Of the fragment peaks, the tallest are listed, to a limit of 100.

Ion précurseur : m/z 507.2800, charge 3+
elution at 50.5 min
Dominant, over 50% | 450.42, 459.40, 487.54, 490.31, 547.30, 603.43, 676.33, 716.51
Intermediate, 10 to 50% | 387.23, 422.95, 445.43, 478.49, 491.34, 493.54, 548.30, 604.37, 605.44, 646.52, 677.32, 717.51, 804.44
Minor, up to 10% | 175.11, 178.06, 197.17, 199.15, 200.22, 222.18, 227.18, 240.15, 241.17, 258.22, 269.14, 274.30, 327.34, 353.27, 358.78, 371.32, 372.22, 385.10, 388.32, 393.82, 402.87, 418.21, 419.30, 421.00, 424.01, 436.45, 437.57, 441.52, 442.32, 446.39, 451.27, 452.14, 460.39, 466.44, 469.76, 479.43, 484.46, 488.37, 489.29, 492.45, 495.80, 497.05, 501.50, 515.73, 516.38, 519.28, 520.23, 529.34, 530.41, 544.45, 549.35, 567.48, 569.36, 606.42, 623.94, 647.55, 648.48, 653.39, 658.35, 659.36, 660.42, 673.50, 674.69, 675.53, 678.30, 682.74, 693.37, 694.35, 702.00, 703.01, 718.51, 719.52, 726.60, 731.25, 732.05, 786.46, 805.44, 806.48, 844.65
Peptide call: RSSSEEKLLCLVR - 0.99
PTMs: none
Molecular formula: C63H114N20O21S
Share of listed intensity explained: 72%
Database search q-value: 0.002
From protein: Methylcytosine dioxygenase TET2 (TET2, Q6N021)
Organism: Homo sapiens
Precursor neutral mass: 1518.818 Da
Annotation: y_1 at 175.11, y_3 at 387.23, y_4 at 490.31, y_5 at 603.43, y_6 at 716.51, y_6++ at 358.78, y_7 at 844.65, y_7++ at 422.95, y_8++ at 487.54, b_4 at 418.21, b_5 at 547.30, b_6 at 676.33, b_7 at 804.44, b_7++ at 402.87, b_8++ at 459.40, b_10++ at 567.48, b_11++ at 623.94, b_2-NH3 at 227.18, b_6-H2O at 658.35, b_8-H2O++ at 450.42, y_3 iso1 at 388.32, b_4 iso1 at 419.30, y_4 iso1 at 491.34, b_5 iso1 at 548.30, y_5 iso1 at 604.37, b_6 iso1 at 677.32, y_6 iso1 at 717.51, b_7 iso1 at 805.44

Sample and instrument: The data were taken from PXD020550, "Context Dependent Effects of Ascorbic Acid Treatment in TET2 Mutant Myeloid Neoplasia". Biological source: Homo sapiens. Digestion of the proteins employed trypsin. Fragmentation was carried out by CID, with LTQ Orbitrap Elite as the instrument. The fragment scans are low resolution (about ±0.5 m/z).